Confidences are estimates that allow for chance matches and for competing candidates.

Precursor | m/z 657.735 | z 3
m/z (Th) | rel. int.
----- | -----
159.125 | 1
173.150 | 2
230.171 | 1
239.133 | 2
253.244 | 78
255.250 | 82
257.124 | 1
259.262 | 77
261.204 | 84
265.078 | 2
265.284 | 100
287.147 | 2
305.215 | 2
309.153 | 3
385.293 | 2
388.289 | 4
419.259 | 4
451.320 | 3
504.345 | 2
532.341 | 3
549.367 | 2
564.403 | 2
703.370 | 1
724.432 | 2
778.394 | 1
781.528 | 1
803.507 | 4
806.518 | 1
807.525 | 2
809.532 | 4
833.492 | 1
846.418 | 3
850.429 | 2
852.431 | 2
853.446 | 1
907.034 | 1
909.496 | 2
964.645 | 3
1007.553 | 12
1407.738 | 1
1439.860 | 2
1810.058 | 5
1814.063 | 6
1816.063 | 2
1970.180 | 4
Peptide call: [TMTpro]-NLK[TMTpro]PGEC[Carbamidomethyl]LK[TMTpro]
Estimated confidence: fairly high, 85%
Alternatives: anything else (very low, 15%)
Calculated mass: 1970.1805 Da
Matched intensity: 7%
Backbone bonds with an ion: 6 of 8
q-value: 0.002
Neutral mass: 1970.183 Da
Interpreted peaks: y1 (451.320) | y2 (564.403) | y3 (724.432) | y6 (1007.553) | y7 (1439.860) | b1 (419.259) | b2 (532.341) | b3 (964.645) | a2 (504.345) | whole tag (305.215)

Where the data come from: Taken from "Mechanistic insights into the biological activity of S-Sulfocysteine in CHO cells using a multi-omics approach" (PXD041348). The analysed material came from Cricetulus griseus. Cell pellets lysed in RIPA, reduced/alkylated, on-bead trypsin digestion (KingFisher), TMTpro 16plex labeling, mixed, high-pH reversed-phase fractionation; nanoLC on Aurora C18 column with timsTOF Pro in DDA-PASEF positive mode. Sample details: run type: fraction series; strain: CHO-K1 GS; material: cells; extract: tryptic peptides, high pH reversed-phase fraction; fraction: fraction 4. Digest: trypsin. Instrument of acquisition: timsTOF Pro.